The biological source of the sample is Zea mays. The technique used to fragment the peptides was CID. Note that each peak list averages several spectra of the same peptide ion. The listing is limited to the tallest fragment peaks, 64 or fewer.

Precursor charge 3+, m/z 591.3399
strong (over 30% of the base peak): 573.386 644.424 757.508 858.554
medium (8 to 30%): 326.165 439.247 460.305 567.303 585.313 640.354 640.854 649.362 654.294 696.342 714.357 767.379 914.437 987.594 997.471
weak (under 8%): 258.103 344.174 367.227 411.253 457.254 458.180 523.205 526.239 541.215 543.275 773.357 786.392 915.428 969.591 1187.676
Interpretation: ELTLQEAETIALSILK (confident)
Theoretical neutral mass: 1770.9979 Da
Intensity explained: 85%
Bond coverage: 10 of 15
Order taken from the database: E1-T3, S13-K16
Peak assignments: y4 460.31; y5 573.39; y6 644.42; y7 757.51; y8 858.55; y9 987.59; y11 1187.68; b3 344.17; b4 457.25; b5 585.31; b6 714.36; b8 914.44; y9-H2O 969.59; y12-H2O(2+) 649.36; b3-H2O 326.17; b4-H2O 439.25; b5-H2O 567.30; b6-H2O 696.34; b7-H2O 767.38; b9-H2O 997.47; internal QE 258.10; internal QEAE 458.18; b8+i 915.43